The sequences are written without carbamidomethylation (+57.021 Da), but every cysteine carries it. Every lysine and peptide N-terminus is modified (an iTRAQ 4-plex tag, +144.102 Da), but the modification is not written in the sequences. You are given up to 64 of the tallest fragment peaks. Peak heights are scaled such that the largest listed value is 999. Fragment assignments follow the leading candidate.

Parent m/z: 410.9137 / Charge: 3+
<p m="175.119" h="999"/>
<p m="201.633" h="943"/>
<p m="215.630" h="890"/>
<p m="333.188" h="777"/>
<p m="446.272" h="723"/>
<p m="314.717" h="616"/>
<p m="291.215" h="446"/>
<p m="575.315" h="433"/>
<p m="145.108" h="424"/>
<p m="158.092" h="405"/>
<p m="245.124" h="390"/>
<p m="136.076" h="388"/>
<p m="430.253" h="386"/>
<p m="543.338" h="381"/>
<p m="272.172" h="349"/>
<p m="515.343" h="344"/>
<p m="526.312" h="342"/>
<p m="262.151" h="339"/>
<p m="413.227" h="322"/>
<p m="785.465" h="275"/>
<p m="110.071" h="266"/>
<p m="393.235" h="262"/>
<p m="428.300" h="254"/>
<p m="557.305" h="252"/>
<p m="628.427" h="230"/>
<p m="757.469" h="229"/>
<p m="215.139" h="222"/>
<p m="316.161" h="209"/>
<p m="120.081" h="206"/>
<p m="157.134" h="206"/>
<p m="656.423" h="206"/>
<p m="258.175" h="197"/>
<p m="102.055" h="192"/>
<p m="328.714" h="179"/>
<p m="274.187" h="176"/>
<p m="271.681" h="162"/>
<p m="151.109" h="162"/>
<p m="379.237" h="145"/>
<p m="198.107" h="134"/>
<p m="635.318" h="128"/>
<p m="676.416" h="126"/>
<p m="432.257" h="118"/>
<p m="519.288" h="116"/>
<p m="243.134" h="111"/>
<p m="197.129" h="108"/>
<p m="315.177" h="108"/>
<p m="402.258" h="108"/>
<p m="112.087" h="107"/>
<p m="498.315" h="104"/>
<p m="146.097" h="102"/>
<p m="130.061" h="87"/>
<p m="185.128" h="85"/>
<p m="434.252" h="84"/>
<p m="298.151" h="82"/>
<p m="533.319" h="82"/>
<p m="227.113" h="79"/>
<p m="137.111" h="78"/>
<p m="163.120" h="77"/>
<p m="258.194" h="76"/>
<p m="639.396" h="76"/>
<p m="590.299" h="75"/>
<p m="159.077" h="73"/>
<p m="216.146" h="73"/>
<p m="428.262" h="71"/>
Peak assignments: {"imm(E)": 102.055, "imm(R-17)": 112.087, "tag ion": 145.108, "b1^2+": 151.109, "internal-LA-28": 157.134, "y1-17": 158.092, "internal-AS": 159.077, "y1": 175.119, "internal-LA": 185.128, "internal-EL-28": 215.139, "b2^2+": 215.630, "internal-EL": 243.134, "y2-17": 245.124, "y2": 262.151, "b3^2+": 272.172, "y3-18": 315.177, "y3-17": 316.161, "b4^2+": 328.714, "y3": 333.188, "b5^2+": 393.235, "a2": 402.258, "b2-17": 413.227, "y4-18": 428.262, "b2": 430.253, "y4": 446.272, "a3": 515.343, "b3-17": 526.312, "b3": 543.338, "y5-18": 557.305, "y5": 575.315, "a4": 628.427, "b4-17": 639.396, "b4": 656.423, "a5": 757.469, "b5": 785.465}
Assignment: RELLELASR, probability 99%
Modifications: only the fixed ones | Elemental formula: C50[13C]3H95N16[15N]O16 | Explained intensity: 66% | Protein match: Vigilin (Hdlbp, Q8VDJ3) | Taxon: Mus musculus | Observed mass: 1229.719 Da | Residues the ladder does not order: none

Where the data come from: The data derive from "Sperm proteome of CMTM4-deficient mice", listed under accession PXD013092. Taxonomy: Mus musculus. The sample: material: sperm; itraq mix: Cmtm4 knockout and wild type. The sample was digested using trypsin. MS/MS acquired on Q Exactive.